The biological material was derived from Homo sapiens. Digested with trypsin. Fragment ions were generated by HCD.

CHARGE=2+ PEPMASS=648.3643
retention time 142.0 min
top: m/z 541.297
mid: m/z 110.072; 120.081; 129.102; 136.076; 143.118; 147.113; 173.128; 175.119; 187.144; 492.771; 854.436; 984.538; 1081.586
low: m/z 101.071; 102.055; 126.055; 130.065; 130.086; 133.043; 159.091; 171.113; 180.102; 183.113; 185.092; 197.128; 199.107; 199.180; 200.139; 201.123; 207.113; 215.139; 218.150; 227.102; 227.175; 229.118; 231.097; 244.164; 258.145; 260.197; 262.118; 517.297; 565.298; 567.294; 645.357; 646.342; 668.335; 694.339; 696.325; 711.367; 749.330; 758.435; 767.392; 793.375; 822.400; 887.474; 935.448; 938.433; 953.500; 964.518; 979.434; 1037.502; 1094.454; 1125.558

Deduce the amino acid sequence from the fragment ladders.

Charge 2+ and m/z 648.3643 put the neutral mass of the precursor at 1294.714 Da.

y-ion series, C-terminus onward, starting at 19.018 (water plus a proton):
y1 147.113: +128.095 = K
y2 260.197: +113.084 = L/I
y4 517.297: +257.100 = a gap consistent with A + W, or C(+57.02) + P, or E + Q
y5 645.357: +128.060 = Q
y6 758.435: +113.078 = L/I
y7 887.474: +129.039 = E
y8 984.538: +97.064 = P
y9 1081.586: +97.048 = P
From the last y ion to the whole peptide (MH+): 214.14 = a gap consistent with L/I + T

Together the steps give [214.14 Da]PPELQ[257.100 Da]LK, with each open stretch written as its mass. Mass does not tell L from I, so L stands for either.

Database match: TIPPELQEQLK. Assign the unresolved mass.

214.14: TI, 214.132 by calculation
257.100: EQ, 257.101 by calculation
Its calculated mass is 1294.713 Da, and the precursor gives 1294.714.

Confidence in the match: secure, 99%
Peak annotations: {"Q immonium": 101.071, "E immonium": 102.055, "y1-H2O": 129.102, "y1-NH3": 130.086, "y1": 147.113, "a2": 187.144, "b2-H2O": 197.128, "int. PE-CO": 199.107, "b2": 215.139, "int. PE": 227.102, "y2": 260.197, "y8(2+)": 492.771, "y4": 517.297, "y9(2+)": 541.297, "int. PPELQ": 565.298, "y5": 645.357, "int. PPELQE": 694.339, "y6": 758.435, "y7": 887.474, "y8": 984.538, "y9": 1081.586}